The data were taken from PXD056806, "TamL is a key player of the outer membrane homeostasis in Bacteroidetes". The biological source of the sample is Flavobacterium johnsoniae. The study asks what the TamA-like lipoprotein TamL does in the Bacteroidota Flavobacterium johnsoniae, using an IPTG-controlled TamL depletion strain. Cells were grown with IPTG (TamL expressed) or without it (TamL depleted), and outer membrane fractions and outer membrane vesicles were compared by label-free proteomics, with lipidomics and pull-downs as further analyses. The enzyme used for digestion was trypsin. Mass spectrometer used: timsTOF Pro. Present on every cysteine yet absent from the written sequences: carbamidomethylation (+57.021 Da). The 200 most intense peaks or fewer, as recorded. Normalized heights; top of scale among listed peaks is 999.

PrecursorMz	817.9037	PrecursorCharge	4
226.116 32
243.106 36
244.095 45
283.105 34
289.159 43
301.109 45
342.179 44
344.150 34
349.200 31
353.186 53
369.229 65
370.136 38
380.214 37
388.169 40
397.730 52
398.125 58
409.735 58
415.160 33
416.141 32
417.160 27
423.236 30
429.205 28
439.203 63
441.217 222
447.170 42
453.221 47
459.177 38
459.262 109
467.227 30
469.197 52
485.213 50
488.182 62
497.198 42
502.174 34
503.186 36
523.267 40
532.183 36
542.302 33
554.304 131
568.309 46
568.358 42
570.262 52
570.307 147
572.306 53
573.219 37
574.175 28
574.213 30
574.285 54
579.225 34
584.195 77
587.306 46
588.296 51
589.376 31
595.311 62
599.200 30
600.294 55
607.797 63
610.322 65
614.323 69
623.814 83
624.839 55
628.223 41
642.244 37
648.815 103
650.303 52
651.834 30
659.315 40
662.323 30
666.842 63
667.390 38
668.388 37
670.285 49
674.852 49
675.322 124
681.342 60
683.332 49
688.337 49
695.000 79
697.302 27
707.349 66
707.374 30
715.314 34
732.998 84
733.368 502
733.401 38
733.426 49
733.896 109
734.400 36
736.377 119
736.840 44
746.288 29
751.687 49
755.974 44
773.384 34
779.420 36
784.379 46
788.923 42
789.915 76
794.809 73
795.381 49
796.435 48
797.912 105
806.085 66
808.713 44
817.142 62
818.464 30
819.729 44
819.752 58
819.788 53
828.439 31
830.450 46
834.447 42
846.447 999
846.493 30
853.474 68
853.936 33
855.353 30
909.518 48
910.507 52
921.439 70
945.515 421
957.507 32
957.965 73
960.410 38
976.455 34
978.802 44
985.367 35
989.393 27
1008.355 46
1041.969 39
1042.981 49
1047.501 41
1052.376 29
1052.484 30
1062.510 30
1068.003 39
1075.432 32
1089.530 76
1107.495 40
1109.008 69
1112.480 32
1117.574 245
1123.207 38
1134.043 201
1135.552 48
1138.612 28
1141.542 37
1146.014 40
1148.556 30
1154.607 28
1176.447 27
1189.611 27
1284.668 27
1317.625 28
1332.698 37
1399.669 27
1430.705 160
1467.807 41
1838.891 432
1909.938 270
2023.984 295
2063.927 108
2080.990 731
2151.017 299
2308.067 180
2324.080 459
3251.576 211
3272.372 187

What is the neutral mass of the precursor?
Take the m/z, subtract 1.00728, multiply what remains by 4, and you get 3267.586 Da.

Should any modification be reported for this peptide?
Modifications to report: none.

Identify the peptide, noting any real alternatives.
IAHTFYLVGDAGNADEEQAQQTLELLHER (very high, 99%)

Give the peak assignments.
b7+ at 846.447, y18+ at 2080.990, b6+ at 733.368, y21+ at 2324.080, y15+ at 1838.891, b8+ at 945.515, y17+ at 2023.984, y16+ at 1909.938, b10+ at 1117.574, y3+ at 441.217, y20++ at 1134.043, b14+ at 1430.705, b5+ at 570.307, y4+ at 554.304, y17+++ at 675.322, y18-NH3+ at 2063.927, y13++ at 797.912, b12-H2O++ at 614.323, b14-NH3++ at 707.349, y10-H2O++ at 624.839, y6+ at 796.435, y7+ at 909.518, int GDA at 244.095, y13-H2O++ at 788.923, y19-NH3++ at 1068.003, y5+ at 667.390, y12++ at 733.401, y9+++ at 380.214, y6-NH3+ at 779.420, b15++ at 773.384, y14-NH3++ at 853.936, b7-H2O+ at 828.439, b4+ at 423.236, y9+ at 1138.612

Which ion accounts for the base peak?
The ion b7+ accounts for m/z 846.447: the first 7 residues (IAHTFYL), charge 1+.